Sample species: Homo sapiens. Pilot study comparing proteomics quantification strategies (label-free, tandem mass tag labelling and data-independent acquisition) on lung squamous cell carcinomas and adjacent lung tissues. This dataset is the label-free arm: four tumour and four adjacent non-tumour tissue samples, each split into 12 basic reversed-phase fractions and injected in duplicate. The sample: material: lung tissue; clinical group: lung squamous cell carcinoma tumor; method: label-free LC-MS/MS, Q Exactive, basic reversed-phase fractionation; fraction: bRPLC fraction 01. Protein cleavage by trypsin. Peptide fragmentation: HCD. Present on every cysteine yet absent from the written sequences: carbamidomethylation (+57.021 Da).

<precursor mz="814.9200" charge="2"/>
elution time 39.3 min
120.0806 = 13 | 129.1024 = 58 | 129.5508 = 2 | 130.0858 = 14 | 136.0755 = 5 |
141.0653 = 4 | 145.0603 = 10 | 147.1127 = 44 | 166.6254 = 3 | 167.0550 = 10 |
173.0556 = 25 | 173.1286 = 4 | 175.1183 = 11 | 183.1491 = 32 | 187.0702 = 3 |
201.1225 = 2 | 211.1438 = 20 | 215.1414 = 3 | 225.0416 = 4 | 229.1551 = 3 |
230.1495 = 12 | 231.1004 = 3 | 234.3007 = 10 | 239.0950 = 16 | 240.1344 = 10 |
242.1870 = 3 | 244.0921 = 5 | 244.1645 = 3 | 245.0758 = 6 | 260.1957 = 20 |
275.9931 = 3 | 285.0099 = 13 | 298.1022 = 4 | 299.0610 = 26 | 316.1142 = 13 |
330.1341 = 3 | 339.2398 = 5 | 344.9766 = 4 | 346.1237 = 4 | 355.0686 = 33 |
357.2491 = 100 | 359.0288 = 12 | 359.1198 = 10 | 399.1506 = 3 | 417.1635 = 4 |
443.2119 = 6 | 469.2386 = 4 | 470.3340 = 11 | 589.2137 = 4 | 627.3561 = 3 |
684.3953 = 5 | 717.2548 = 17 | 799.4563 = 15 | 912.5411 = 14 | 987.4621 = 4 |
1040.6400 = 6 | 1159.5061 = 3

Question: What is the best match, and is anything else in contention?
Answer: [Carbamyl]-EADETKLAEEIPLK
Estimated confidence: 0.99
Other possibilities: -

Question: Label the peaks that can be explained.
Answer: 357.2491 (y3); 129.1024 (y1-18); 147.1127 (y1); 183.1491 (internal-IP-28); 173.0556 (b1); 211.1438 (internal-IP); 260.1957 (y2); 799.4563 (y7); 130.0858 (y1-17); 912.5411 (y8); 316.1142 (internal-ADE); 230.1495 (internal-TK); 470.3340 (y4); 145.0603 (a1); 359.1198 (b3); 245.0758 (internal-DE); 1040.6400 (y9); 443.2119 (internal-LAEE); 244.0921 (b2); 339.2398 (y3-18); 346.1237 (internal-DET); 589.2137 (b5); 417.1635 (internal-ADET); 298.1022 (internal-ADE-18); 1159.5061 (b10); 187.0702 (internal-AD); 627.3561 (y11-17^2+); 242.1870 (y2-18)

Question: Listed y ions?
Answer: y1, y2, y3, y4, y7, y8 and y9.

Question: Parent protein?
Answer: Insulin-like growth factor 2 mRNA-binding protein 2 (IGF2BP2, Q9Y6M1), residues 265 to 278.

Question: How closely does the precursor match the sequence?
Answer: Calc. m/z 814.9225, error -3.1 ppm.

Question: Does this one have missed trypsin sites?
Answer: 1 skipped, after K6.